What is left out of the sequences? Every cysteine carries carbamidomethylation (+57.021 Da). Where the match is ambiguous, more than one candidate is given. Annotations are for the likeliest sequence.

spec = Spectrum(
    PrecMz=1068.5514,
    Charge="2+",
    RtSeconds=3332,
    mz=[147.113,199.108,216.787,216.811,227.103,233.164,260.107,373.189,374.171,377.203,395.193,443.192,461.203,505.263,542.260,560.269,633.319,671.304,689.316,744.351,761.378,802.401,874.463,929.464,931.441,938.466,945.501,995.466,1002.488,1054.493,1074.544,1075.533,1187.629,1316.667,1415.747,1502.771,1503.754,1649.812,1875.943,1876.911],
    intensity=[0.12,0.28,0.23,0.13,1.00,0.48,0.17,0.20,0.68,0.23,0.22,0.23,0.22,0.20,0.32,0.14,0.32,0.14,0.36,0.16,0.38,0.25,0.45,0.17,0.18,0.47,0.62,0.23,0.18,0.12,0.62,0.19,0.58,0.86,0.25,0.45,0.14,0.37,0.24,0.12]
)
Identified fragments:
147.113 y1
377.203 y3
505.263 y4
633.319 y5
761.378 y6
874.463 y7
945.501 y8
1074.544 y9
1187.629 y10
1316.667 y11
1415.747 y12
1502.771 y13
1875.943 y16
938.466 y16++
744.351 y6-NH3
929.464 y16-H2O++
233.164 a2
199.108 internal PE-CO
227.103 internal PE
374.171 internal PEF
461.203 internal PEFS
560.269 internal PEFSV
689.316 internal PEFSVE
Proposed peptide: FIPEFSVELEALQQQTEK - firm, 99%
Modifications: none
Formula: C97H150N22O32
Share of listed intensity explained: 73%
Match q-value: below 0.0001
Precursor neutral mass: 2135.088 Da

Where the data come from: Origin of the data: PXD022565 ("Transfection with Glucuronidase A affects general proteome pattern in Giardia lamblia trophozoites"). The sample under study is from Giardia duodenalis assemblage B. Sample details: strain: WBC6; material: trophozoites; genotype: wild type (untransfected); medium: modified TYI-S-33. Proteolysis: trypsin. Acquisition: HCD on Q Exactive HF.